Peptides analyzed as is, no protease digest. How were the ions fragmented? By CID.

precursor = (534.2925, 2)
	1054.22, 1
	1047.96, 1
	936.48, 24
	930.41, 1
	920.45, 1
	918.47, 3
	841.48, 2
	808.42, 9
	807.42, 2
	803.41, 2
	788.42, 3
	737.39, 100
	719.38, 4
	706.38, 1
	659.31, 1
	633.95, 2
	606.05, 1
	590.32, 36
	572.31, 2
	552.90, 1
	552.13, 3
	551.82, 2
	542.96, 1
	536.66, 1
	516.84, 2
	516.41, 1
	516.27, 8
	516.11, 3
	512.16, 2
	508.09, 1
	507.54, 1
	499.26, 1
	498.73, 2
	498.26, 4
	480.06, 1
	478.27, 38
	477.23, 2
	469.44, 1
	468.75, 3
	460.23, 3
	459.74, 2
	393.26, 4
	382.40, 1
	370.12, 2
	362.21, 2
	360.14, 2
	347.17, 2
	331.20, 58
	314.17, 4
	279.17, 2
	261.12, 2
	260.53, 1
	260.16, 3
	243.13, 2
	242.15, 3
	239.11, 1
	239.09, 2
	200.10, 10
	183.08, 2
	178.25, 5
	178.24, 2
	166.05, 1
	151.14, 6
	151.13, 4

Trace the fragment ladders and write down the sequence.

The precursor m/z of 534.2925 at charge 2+ translates to a neutral mass of 1066.570 Da.

y ladder, starting at 19.018 for water plus a proton, read from the C-terminus:
y2 260.16: +241.14 = a gap that may be L/I + Q (this step gives no order)
y3 331.20: +71.04 = A
y4 478.27: +147.07 = F
y6 706.38: +228.11 = a gap that may be D + L/I, or E + V, or M + P (this step gives no order)
y7 807.42: +101.04 = T
Last y ion to MH+: 260.16 = a gap that may be F + L/I (this step gives no order)

Here is the b series, read from the N-terminus and starting from a proton (1.007):
b? 362.21: +361.20 = an unread stretch
b? 477.23: +115.02 = D
b? 590.32: +113.09 = L/I
b? 737.39: +147.07 = F
b? 808.42: +71.03 = A
b? 936.48: +128.06 = Q
The gap from the last b ion to the whole peptide (MH+, less water) is 113.09, which corresponds to L/I

From these steps alone: [260.16 Da]TDLFAQL. Leu and Ile weigh the same, so both are written L.

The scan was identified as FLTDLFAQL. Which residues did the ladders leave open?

- FL: calculated 260.152, observed 260.16
Total: 1066.570 Da calculated, 1066.570 Da from the precursor.

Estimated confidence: secure
Matched peaks:
- int(AQ), 200.10
- y2-H2O, 242.15
- y2-NH3, 243.13
- y2, 260.16
- y3-NH3, 314.17
- y3, 331.20
- int(FAQ), 347.17
- b3, 362.21
- b4, 477.23
- y4, 478.27
- b5-H2O, 572.31
- b5, 590.32
- y6, 706.38
- b6-H2O, 719.38
- b6, 737.39
- y7, 807.42
- b7, 808.42
- b8-H2O, 918.47
- b8, 936.48